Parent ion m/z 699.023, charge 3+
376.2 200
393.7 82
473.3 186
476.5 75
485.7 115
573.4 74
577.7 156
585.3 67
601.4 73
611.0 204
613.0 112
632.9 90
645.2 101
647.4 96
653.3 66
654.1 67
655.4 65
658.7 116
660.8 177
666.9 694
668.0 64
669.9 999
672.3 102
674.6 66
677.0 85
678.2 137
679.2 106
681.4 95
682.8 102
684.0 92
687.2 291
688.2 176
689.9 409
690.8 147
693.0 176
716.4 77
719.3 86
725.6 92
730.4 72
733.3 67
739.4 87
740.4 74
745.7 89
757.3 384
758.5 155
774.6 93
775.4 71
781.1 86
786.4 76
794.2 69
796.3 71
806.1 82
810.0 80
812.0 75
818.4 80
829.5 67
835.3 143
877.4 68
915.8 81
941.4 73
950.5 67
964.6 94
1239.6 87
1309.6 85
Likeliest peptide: MGPSSSPIPSPSPSPTDPK[TMT6plex]
Assignment confidence: 90%
Modified residues: a TMT 6/10/11-plex tag on K19; Chemical formula: C88[13C]4H148N21[15N]O31S; Share of listed intensity explained: 35%; Source protein: Protein kinase C gamma type (PRKCG, P05129); Position in protein: 317-335; Observed mass: 2094.047 Da; Order taken from the database: M1-S5, S6-I8, P9-S10, P11-S12, P13-S14, P15-D17
Interpreted peaks: y1 at 376.2; y5 2+ at 393.7; y2 at 473.3; y7 2+ at 485.7; y9 2+ at 577.7; y11 2+ at 669.9; y4-NH3 at 672.3; precursor-H2O 3+ at 693.0; b8-H2O at 739.4; b8 at 757.3; b8 13C at 758.5; y5 at 786.4; b17 2+ at 812.0; y14 2+ at 818.4; b10 at 941.4; b14 at 1309.6

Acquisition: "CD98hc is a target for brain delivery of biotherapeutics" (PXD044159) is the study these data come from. Sample source (organism): Homo sapiens. Proteins were subjected to digestion with trypsin. Spectra were recorded on Orbitrap Fusion using CID fragmentation. Expect fragment mass errors of up to 0.5 m/z.